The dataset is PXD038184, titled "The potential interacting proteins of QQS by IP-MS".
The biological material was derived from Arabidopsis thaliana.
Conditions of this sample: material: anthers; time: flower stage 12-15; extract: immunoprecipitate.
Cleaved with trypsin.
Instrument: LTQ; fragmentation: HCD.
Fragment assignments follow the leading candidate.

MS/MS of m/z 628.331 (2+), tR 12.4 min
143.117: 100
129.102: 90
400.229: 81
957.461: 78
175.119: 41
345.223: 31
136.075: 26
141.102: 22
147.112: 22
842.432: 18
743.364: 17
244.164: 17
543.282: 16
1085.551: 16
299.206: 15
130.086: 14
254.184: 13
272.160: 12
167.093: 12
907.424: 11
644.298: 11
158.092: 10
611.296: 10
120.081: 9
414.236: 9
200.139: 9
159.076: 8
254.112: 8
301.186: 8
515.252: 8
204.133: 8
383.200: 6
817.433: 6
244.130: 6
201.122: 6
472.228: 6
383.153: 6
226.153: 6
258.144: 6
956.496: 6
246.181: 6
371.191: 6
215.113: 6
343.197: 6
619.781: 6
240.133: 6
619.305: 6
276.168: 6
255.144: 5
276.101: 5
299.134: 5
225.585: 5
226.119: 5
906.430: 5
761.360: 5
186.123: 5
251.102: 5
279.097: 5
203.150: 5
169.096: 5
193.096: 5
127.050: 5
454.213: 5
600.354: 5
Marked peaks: 175.119 y1 +R, 400.229 y3 +PQ, 515.252 y4 +D, 644.298 y5 +E, 743.364 y6 +V, 842.432 y7 +V, 957.461 y8 +D, 1085.551 y9 +K, 543.282 y9++, 299.206 b2 +(cam)-IK, 414.236 b3 +D, 158.092 y1-NH3, 383.200 y3-NH3, 143.117 a1, 226.119 internal-PQ, 244.130 internal-KD, 343.197 internal-KDV
Leading candidate: (cam)-IKDVVEDPQR 90%
Formula: C53H90N16O19 | Bond coverage: 8 of 9 | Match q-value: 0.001 | Stretches of unproven order: P8-Q9